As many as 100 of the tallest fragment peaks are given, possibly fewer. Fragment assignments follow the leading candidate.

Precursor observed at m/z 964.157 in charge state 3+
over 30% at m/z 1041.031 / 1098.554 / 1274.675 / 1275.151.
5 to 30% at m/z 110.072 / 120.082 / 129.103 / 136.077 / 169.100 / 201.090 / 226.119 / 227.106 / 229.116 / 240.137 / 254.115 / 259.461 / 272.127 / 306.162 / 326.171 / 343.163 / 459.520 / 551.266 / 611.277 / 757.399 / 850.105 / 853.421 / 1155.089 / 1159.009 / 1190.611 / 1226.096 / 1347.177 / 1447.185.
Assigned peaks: 306.162 y2 +MR, 853.421 y7, 1041.031 y19^2+, 1098.554 y20^2+ +D, 1155.089 y21^2+ +I, 1190.611 y22^2+ +A, 1274.675 y24^2+ +PA, 201.090 b2 +EA, 272.127 b3 +A, 343.163 b4 +A, 254.115 b3-18, 169.100 internal AP, 227.106 internal EP, 240.137 internal AAP, 120.082 Imm-F
First choice: EAAAPAAIDGLTAFRGEPLADFTIADMR (fairly high, 90%)
Elemental formula: C127H200N34O41S; Calculated monoisotopic mass: 2889.4331 Da; Share of listed intensity explained: 57%; Protein: L-glutamate gamma-semialdehyde dehydrogenase (C3Y92_01280, A0A4V0YQD7); Position in protein: 466-493; Observed mass: 2889.449 Da; Order taken from the database: E1-A2, P5-A6, G10-D21, F22-D26, M27-R28

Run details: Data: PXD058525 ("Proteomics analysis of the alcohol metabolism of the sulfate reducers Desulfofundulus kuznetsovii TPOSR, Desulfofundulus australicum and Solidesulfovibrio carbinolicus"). Digest: trypsin. Instrument used: Orbitrap Exploris 480. Fragmentation used: HCD.